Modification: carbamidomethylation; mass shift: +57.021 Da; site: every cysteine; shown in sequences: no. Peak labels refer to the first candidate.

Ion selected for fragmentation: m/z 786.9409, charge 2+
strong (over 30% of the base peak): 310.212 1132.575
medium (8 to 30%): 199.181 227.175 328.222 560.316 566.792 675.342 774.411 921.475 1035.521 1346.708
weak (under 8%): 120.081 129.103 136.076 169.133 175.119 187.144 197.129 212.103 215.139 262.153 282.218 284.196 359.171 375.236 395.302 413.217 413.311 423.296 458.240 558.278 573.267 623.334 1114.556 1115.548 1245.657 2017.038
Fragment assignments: {"120.081": "imm(F)", "175.119": "y1", "187.144": "internal-LT-CO", "197.129": "internal-LT-H2O", "199.181": "a2", "212.103": "internal-PN", "215.139": "internal-LT", "227.175": "b2", "262.153": "y2", "310.212": "b3-H2O", "328.222": "b3", "359.171": "internal-PNF", "375.236": "y3", "423.296": "b4-H2O", "458.240": "internal-PNFV", "558.278": "y10-NH3++", "560.316": "y5", "566.792": "y10++", "573.267": "internal-PNFVD", "623.334": "y11++", "675.342": "y6", "774.411": "y7", "921.475": "y8", "1035.521": "y9", "1114.556": "y10-H2O", "1115.548": "y10-NH3", "1132.575": "y10", "1245.657": "y11", "1346.708": "y12"}
Sequences that fit:
* ILTLPNFVDGQLSR (0.99)
PTMs: none; Chemical formula: C71H117N19O21; Calculated monoisotopic mass: 1571.8671 Da; Precursor mass error: +0.1 ppm; Bond coverage: 11 of 13; Protein's organism: Sordaria macrospora

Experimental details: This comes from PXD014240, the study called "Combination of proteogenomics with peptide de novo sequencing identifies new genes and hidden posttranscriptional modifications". organism=Sordaria macrospora. The sample was digested using trypsin.